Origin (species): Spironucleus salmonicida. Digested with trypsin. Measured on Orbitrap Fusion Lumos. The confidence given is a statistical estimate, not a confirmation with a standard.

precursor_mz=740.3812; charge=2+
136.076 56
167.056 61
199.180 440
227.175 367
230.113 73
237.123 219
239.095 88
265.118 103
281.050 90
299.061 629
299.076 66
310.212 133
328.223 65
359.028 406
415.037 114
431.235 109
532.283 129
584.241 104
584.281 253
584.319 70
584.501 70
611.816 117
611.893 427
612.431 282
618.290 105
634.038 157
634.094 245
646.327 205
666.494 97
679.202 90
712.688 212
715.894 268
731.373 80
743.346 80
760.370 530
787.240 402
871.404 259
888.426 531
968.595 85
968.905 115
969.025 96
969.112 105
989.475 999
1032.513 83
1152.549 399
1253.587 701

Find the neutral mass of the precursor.
Multiplying (m/z − 1.00728) by 2 gives a neutral mass of 1478.748 Da.

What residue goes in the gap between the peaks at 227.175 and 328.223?
Subtraction gives 101.048, which matches the residue mass of threonine (T) (101.048).

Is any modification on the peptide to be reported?
No, nothing to report.

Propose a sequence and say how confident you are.
1. ILTYTQNNTQQR, probability 0.99

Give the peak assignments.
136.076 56 Imm-Y
167.056 61 ?
199.180 440 a2
227.175 367 b2
230.113 73 int. TQ
237.123 219 int. TY-28
239.095 88 ?
265.118 103 int. TY
281.050 90 ?
299.061 629 ?
299.076 66 ?
310.212 133 b3-18
328.223 65 b3
359.028 406 ?
415.037 114 ?
431.235 109 y3
532.283 129 y4
584.241 104 ?
584.281 253 ?
584.319 70 ?
584.501 70 ?
611.816 117 ?
611.893 427 ?
612.431 282 ?
618.290 105 y10-18^2
634.038 157 ?
634.094 245 ?
646.327 205 y5
666.494 97 ?
679.202 90 ?
712.688 212 ?
715.894 268 ?
731.373 80 precursor-18^2
743.346 80 y6-17
760.370 530 y6
787.240 402 ?
871.404 259 y7-17
888.426 531 y7
968.595 85 ?
968.905 115 ?
969.025 96 ?
969.112 105 ?
989.475 999 y8
1032.513 83 ?
1152.549 399 y9
1253.587 701 y10

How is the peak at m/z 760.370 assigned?
The signal at m/z 760.370 corresponds to y6, namely the last 6 residues (NNTQQR), charge 1+.

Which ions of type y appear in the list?
y3, y4, y5, y6, y7, y8, y9 and y10.

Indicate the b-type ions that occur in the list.
b2 and b3.

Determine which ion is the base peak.
m/z 989.475: y8, the last 8 residues (TQNNTQQR), charge 1+.